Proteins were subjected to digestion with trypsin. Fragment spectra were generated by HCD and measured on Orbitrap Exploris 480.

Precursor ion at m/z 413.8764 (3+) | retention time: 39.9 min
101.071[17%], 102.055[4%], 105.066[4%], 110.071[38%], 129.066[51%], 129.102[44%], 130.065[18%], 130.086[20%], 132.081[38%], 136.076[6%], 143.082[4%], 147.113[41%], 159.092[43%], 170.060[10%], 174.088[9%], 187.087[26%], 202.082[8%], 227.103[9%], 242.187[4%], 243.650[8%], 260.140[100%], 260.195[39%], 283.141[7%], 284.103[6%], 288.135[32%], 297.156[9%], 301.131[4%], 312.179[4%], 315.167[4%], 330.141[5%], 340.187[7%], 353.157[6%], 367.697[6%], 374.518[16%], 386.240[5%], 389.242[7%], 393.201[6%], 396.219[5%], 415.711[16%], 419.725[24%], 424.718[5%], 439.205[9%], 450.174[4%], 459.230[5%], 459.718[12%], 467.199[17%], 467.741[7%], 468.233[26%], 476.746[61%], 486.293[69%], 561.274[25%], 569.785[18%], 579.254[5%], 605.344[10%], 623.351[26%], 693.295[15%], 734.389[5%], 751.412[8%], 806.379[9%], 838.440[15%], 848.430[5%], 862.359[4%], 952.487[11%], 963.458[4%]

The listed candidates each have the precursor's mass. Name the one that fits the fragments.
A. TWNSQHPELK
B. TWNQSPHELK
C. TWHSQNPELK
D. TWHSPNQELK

Answer: A (TWNSQHPELK). Matched b and y ions per candidate: 14 for A, 11 for B, 9 for C and 7 for D.

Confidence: 0.99
Identified fragments:
ion	m/z
imm Q	101.071
imm E	102.055
imm H	110.071
y1-H2O	129.102
y1-NH3	130.086
y1	147.113
imm W	159.092
int. NS-CO	174.088
int. NS	202.082
int. PE	227.103
y2-H2O	242.187
y4++	243.650
a2	260.140
y2	260.195
b2	288.135
int. WN	301.131
y5++	312.179
int. NSQ	330.141
int. PEL	340.187
int. SQH	353.157
y6-NH3++	367.697
y3	389.242
y7++	419.725
int. NSQH	467.199
y8-H2O++	467.741
y8-NH3++	468.233
y8++	476.746
y4	486.293
y9-NH3++	561.274
y9++	569.785
y5-H2O	605.344
y5	623.351
y6-NH3	734.389
y6	751.412
y7	838.440
y8	952.487